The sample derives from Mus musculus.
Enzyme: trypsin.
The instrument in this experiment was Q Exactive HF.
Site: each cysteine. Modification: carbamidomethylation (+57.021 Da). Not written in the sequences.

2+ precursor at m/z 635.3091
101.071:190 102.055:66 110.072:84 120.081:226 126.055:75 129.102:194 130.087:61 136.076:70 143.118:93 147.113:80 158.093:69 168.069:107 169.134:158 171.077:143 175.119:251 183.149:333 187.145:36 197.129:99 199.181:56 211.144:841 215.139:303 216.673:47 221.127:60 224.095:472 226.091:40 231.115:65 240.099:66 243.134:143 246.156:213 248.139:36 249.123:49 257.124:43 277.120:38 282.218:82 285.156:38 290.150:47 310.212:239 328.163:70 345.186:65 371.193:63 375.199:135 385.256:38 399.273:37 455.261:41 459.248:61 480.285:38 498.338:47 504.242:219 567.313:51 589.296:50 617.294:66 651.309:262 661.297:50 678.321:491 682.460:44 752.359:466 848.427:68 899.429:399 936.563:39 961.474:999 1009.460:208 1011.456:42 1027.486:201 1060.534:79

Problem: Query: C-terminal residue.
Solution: That is arginine (R).

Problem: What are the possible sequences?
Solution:
#1 LEQFTFQ(+0.98)EAR | 99%

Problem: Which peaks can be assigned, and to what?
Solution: Imm-Q = 101.071, Imm-E = 102.055, Imm-F = 120.081, y1-17 = 158.093, y1 = 175.119, a2 = 215.139, b2 = 243.134, y2 = 246.156, b3 = 371.193, y3 = 375.199, y4 = 504.242, y5 = 651.309, y6 = 752.359, y7 = 899.429, y8 = 1027.486

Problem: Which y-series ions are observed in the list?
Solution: y1, y2, y3, y4, y5, y6, y7 and y8.

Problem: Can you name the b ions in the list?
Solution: b2 and b3.